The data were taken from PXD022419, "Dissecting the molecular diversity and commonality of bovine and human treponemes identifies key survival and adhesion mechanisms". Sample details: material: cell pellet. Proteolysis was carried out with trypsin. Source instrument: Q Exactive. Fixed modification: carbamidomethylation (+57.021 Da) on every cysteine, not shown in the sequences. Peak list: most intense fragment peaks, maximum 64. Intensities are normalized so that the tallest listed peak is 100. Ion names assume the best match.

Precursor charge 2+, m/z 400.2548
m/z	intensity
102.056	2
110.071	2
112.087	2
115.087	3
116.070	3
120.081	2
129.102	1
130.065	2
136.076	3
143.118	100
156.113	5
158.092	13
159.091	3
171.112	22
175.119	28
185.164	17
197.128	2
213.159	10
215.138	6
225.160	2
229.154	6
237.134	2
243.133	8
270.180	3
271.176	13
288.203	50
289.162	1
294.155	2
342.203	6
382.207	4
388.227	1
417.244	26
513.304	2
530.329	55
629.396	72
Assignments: 175.119 (y1), 288.203 (y2), 417.244 (y3), 530.329 (y4), 629.396 (y5), 171.112 (b2), 270.180 (b3), 158.092 (y1-NH3), 271.176 (y2-NH3), 513.304 (y4-NH3), 143.118 (a2), 185.164 (int(IV-CO)), 213.159 (int(IV)), 215.138 (int(LE-CO)), 243.133 (int(LE)), 342.203 (int(VLE)), 102.056 (Imm-E), 112.087 (Imm-R-NH3)
Top candidate: GIVLELR (near certain)
Modifications: none; Backbone bonds with an ion: 5 of 6; Measured neutral mass: 798.495 Da; Order not shown by the fragments: G1-I2